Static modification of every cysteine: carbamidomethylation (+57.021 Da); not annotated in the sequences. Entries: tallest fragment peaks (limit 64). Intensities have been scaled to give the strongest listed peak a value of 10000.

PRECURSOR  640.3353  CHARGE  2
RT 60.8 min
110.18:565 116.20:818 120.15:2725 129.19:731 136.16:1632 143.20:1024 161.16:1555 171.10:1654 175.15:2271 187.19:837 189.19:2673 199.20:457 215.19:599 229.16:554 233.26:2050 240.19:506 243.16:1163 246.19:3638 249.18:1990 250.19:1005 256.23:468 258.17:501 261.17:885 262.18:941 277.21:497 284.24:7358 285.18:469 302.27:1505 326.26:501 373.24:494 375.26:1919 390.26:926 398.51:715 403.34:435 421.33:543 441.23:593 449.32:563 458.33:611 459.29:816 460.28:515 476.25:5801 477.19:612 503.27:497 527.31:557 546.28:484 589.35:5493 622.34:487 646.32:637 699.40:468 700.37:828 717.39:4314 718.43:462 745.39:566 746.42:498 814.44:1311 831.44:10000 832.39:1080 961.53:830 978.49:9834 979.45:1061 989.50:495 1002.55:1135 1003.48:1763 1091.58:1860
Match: STLFNQITEAR
Confidence: 0.99
Modified residues: none | Elemental formula: C55H90N16O19 | Calculated mass: 1278.6568 Da | Precursor error: -0.6 ppm | Bond coverage: 9 of 10 | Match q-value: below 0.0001 | Observed mass: 1278.656 Da
Labelled peaks: 175.15: y1; 246.19: y2; 375.26: y3; 476.25: y4; 589.35: y5; 717.39: y6; 831.44: y7; 978.49: y8; 1091.58: y9; 189.19: b2; 302.27: b3; 449.32: b4; 229.16: y2-NH3; 458.33: y4-H2O; 459.29: y4-NH3; 699.40: y6-H2O; 700.37: y6-NH3; 814.44: y7-NH3; 961.53: y8-NH3; 171.10: b2-H2O; 284.24: b3-H2O; 161.16: a2; 421.33: a4; 120.15: F immonium; 477.19: y4 iso1; 718.43: y6 iso1; 832.39: y7 iso1; 979.45: y8 iso1

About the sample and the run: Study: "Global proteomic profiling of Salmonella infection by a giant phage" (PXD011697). The sample was prepared from Salmonella phage SPN3US. Proteins were subjected to digestion with trypsin. Instrument = Orbitrap Fusion Lumos. Fragments were measured at unit resolution, so match them within 0.5 m/z.